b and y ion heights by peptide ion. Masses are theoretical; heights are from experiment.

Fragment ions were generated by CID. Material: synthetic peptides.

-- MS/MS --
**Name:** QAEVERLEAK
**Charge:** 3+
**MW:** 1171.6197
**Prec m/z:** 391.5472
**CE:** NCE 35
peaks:
147.1128 (3)(y1) 174.0999 (1)(y3²⁺) 200.1030 (4)(b2) 218.1499 (34)(y2) 230.6419 (1)(y4²⁺)
308.6925 (13)(y5²⁺) 329.1456 (1)(b3) 347.1925 (2)(y3) 357.1825 (1)(b6²⁺) 373.2138 (100)(y6²⁺)
413.7245 (1)(b7²⁺) 422.7480 (47)(y7²⁺) 428.2140 (1)(b4) 460.2766 (2)(y4) 478.2458 (21)(b8²⁺)
487.2693 (16)(y8²⁺) 513.7643 (7)(b9²⁺) 522.7878 (4)(y9²⁺) 557.2566 (1)(b5) 616.3777 (1)(y5)
745.4203 (1)(y6)

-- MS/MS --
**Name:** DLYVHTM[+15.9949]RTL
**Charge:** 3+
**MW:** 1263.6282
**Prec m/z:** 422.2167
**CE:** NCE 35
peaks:
132.1019 (1)(y1) 195.1290 (1)(y3²⁺) 229.1183 (12)(b2) 233.1496 (1)(y2) 314.6581 (1)(b5²⁺)
319.1705 (1)(y5²⁺) 365.1819 (8)(b6²⁺) 387.7000 (6)(y6²⁺) 389.2507 (1)(y3) 392.1816 (4)(b3)
437.2342 (37)(y7²⁺) 491.2500 (1)(b4) 518.7659 (100)(y8²⁺) 536.2861 (1)(y4) 567.2740 (1)(b9²⁺)
575.3079 (1)(y9²⁺) 628.3090 (1)(b5) 637.3338 (1)(y5) 729.3566 (1)(b6) 774.3927 (1)(y6)
873.4611 (1)(y7)

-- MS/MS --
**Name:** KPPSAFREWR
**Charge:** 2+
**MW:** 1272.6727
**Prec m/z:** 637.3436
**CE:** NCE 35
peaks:
226.1550 (3)(b2) 241.1421 (1)(b5²⁺) 323.2078 (1)(b3) 361.1983 (77)(y2) 397.2088 (1)(y5²⁺)
410.2398 (1)(b4) 457.2481 (1)(b8²⁺) 476.2434 (2)(y7²⁺) 481.2769 (1)(b5) 490.2408 (4)(y3)
524.7698 (17)(y8²⁺) 550.2878 (5)(b9²⁺) 573.2961 (42)(y9²⁺) 628.3453 (100)(b6) 646.3420 (1)(y4)
784.4464 (6)(b7) 793.4104 (2)(y5) 864.4475 (2)(y6) 913.4890 (70)(b8) 951.4796 (7)(y7)
1048.5323 (11)(y8) 1099.5684 (11)(b9) 1145.5851 (1)(y9)

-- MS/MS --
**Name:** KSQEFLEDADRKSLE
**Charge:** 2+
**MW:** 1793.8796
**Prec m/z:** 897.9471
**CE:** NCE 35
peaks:
261.1445 (1)(y2) 344.1928 (1)(b3) 348.1765 (1)(y3) 467.2354 (1)(y8²⁺) 473.2354 (6)(b4)
476.2715 (8)(y4) 489.2324 (1)(b8²⁺) 531.7567 (1)(y9²⁺) 582.2644 (1)(b10²⁺) 588.2988 (3)(y10²⁺)
620.3038 (5)(b5) 632.3726 (73)(y5) 660.3149 (6)(b11²⁺) 661.8329 (3)(y11²⁺) 724.3624 (47)(b12²⁺)
726.3542 (3)(y12²⁺) 733.3879 (13)(b6) 747.3995 (11)(y6) 767.8784 (9)(b13²⁺) 790.3835 (7)(y13²⁺)
818.4366 (82)(y7) 824.4205 (100)(b14²⁺) 833.8996 (62)(y14²⁺) 862.4305 (16)(b7) 933.4636 (36)(y8)
977.4575 (49)(b8) 1048.4945 (4)(b9) 1062.5062 (32)(y9) 1163.5215 (42)(b10) 1175.5902 (34)(y10)
1319.6227 (12)(b11) 1322.6587 (29)(y11) 1447.7175 (1)(b12) 1451.7013 (9)(y12) 1534.7496 (1)(b13)
1579.7599 (2)(y13) 1647.8336 (1)(b14) 1666.7919 (3)(y14)

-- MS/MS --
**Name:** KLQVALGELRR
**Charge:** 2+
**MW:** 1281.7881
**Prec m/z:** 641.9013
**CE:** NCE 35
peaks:
242.1863 (16)(b2) 327.2209 (6)(b6²⁺) 331.2201 (7)(y2) 370.2449 (15)(b3) 372.2298 (28)(y6²⁺)
420.2529 (7)(b8²⁺) 444.3041 (49)(y3) 457.2825 (16)(y8²⁺) 469.3133 (21)(b4) 521.3118 (52)(y9²⁺)
540.3504 (40)(b5) 573.3467 (16)(y4) 577.8538 (57)(y10²⁺) 630.3682 (62)(y5) 653.4344 (23)(b6)
710.4559 (20)(b7) 743.4523 (25)(y6) 814.4894 (38)(y7) 839.4985 (56)(b8) 913.5578 (20)(y8)
952.5826 (14)(b9) 1041.6163 (16)(y9) 1108.6837 (100)(b10) 1154.7004 (17)(y10)

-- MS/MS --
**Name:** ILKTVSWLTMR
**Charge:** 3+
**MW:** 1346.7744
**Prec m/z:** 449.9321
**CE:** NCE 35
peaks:
175.1190 (16)(y1) 204.1072 (13)(y3²⁺) 227.1754 (93)(b2) 260.6492 (18)(y4²⁺) 278.1969 (3)(b5²⁺)
306.1594 (20)(y2) 321.7129 (8)(b6²⁺) 353.6889 (17)(y5²⁺) 355.2704 (9)(b3) 397.2049 (22)(y6²⁺)
407.2071 (100)(y3) 414.7525 (8)(b7²⁺) 456.3181 (4)(b4) 471.2946 (26)(b8²⁺) 497.2629 (4)(y8²⁺)
520.2912 (44)(y4) 555.3865 (6)(b5) 587.3386 (5)(b10²⁺) 642.4185 (13)(b6) 706.3705 (7)(y5)
793.4025 (3)(y6) 828.4978 (13)(b7) 892.4709 (2)(y7) 941.5818 (3)(b8)

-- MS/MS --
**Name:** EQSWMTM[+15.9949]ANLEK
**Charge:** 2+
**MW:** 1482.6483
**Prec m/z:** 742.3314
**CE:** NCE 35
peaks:
258.1085 (9)(b2) 276.1554 (11)(y2) 345.1405 (2)(b3) 389.2395 (14)(y3) 477.2252 (1)(y8²⁺)
503.2824 (22)(y4) 531.2198 (3)(b4) 570.2648 (16)(y9²⁺) 574.3195 (32)(y5) 613.7808 (30)(y10²⁺)
662.2603 (7)(b5) 677.8101 (3)(y11²⁺) 721.3549 (32)(y6) 763.3079 (2)(b6) 822.4026 (100)(y7)
910.3433 (2)(b7) 953.4431 (86)(y8) 981.3805 (3)(b8) 1095.4233 (2)(b9) 1139.5223 (18)(y9)
1208.5074 (6)(b10) 1226.5544 (31)(y10) 1337.5500 (5)(b11) 1354.6130 (1)(y11)

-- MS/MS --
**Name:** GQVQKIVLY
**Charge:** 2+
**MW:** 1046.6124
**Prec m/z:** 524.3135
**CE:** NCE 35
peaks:
182.0812 (29)(y1) 186.0873 (11)(b2) 271.1583 (1)(b5²⁺) 285.1557 (10)(b3) 295.1652 (66)(y2)
318.2100 (1)(y5²⁺) 327.7003 (1)(b6²⁺) 377.2345 (10)(b7²⁺) 382.2393 (1)(y6²⁺) 394.2336 (7)(y3)
413.2143 (6)(b4) 431.7735 (11)(y7²⁺) 433.7766 (69)(b8²⁺) 495.8028 (1)(y8²⁺) 507.3177 (8)(y4)
541.3093 (3)(b5) 635.4127 (11)(y5) 654.3933 (15)(b6) 753.4617 (100)(b7) 763.4713 (22)(y6)
862.5397 (22)(y7) 866.5458 (69)(b8)

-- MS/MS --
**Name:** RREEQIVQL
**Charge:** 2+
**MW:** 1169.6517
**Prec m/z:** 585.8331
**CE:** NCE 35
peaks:
260.1605 (6)(y2) 286.1510 (8)(b4²⁺) 313.2095 (22)(b2) 350.1803 (12)(b5²⁺) 359.2289 (8)(y3)
406.7223 (26)(b6²⁺) 442.2521 (21)(b3) 456.2565 (47)(b7²⁺) 472.3130 (28)(y4) 507.7826 (4)(y8²⁺)
520.2858 (100)(b8²⁺) 571.2947 (8)(b4) 600.3715 (2)(y5) 699.3533 (5)(b5) 729.4141 (2)(y6)
812.4373 (3)(b6) 911.5057 (6)(b7) 1014.5579 (1)(y8)

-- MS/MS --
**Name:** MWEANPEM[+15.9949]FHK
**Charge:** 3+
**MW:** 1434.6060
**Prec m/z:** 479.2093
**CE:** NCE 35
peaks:
147.1128 (1)(y1) 216.1237 (1)(y3²⁺) 284.1717 (1)(y2) 318.1271 (15)(b2) 402.6891 (5)(y6²⁺)
431.2401 (1)(y3) 447.1697 (3)(b3) 459.7105 (4)(y7²⁺) 495.2291 (8)(y8²⁺) 518.2068 (4)(b4)
559.7504 (64)(y9²⁺) 578.2755 (3)(y4) 632.2497 (6)(b5) 645.2575 (7)(b10²⁺) 652.7900 (100)(y10²⁺)
707.3181 (1)(y5) 729.3025 (1)(b6) 804.3709 (4)(y6) 858.3451 (1)(b7) 918.4138 (1)(y7)
989.4509 (1)(y8)